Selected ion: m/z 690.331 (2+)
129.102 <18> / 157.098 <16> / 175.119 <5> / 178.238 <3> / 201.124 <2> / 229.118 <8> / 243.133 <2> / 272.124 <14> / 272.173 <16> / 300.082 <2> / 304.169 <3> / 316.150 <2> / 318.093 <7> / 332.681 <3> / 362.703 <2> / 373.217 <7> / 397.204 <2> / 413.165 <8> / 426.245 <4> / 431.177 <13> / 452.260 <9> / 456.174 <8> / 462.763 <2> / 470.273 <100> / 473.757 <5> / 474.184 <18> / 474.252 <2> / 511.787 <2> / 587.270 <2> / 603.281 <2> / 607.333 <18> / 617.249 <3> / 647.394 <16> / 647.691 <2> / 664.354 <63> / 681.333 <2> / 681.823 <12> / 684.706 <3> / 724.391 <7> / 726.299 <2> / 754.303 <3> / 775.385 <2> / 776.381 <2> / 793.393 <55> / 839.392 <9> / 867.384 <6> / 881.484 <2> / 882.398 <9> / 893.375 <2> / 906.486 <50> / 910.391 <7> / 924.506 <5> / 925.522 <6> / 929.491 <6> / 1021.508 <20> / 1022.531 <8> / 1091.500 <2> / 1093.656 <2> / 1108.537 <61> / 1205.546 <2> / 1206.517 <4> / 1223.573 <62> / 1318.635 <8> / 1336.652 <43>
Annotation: 129.102 (a1); 157.098 (b1); 175.119 (y1); 201.124 (int. DL-CO); 229.118 (int. DL); 243.133 (int. LE); 272.124 (b2); 272.173 (y2); 300.082 (int. DSD-H2O); 316.150 (int. SDL); 318.093 (int. DSD); 332.681 (y6^2); 373.217 (y3); 397.204 (y7^2); 431.177 (int. DSDL); 452.260 (y4-H2O); 456.174 (b4-H2O); 470.273 (y4); 474.184 (b4); 587.270 (b5); 603.281 (b11^2); 607.333 (y5); 664.354 (y6); 681.333 (p-H2O^2); 681.823 (p-NH3^2); 775.385 (y7-H2O); 793.393 (y7); 882.398 (a8); 906.486 (y8); 910.391 (b8); 1021.508 (y9); 1108.537 (y10); 1205.546 (b11); 1223.573 (y11)
Candidate: (carb)-LDSDLEGHPTPR
Probability: 85%
Explained intensity: 78%
Bond coverage: 11 of 11
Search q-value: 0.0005
Residues the ladder does not order: none

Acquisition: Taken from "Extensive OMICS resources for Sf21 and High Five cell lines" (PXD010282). Species listed for the study: Spodoptera frugiperda and Trichoplusia ni. Sample details: strain: High Five; material: cells; extract: tryptic peptides, high pH reversed-phase prefractionated; method: MaxQuant Andromeda peak list, HCD FTMS. Proteolysis was carried out with trypsin. Note that fragments of known charge are reported as if singly charged.